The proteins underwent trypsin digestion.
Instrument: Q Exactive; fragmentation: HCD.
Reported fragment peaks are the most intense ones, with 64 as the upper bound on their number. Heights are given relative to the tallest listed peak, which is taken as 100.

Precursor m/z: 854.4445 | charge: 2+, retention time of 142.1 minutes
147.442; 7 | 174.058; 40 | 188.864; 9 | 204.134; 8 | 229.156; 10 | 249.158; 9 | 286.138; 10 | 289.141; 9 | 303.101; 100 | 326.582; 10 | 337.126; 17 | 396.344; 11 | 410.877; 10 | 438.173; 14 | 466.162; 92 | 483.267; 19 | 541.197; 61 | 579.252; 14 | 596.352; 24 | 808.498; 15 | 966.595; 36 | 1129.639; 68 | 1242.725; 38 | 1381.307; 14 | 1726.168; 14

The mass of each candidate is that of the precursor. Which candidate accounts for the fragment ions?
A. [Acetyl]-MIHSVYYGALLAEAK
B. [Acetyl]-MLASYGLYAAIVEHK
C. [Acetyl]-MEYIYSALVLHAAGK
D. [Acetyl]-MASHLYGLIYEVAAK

It is C, [Acetyl]-MEYIYSALVLHAAGK.

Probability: 0.99
Peak assignments: y2 (204.13); y5 (483.27); y6 (596.35); y8 (808.50); y11 (1129.64); y12 (1242.73); b1 (174.06); b2 (303.10); b3 (466.16); b4 (579.25); a3 (438.17)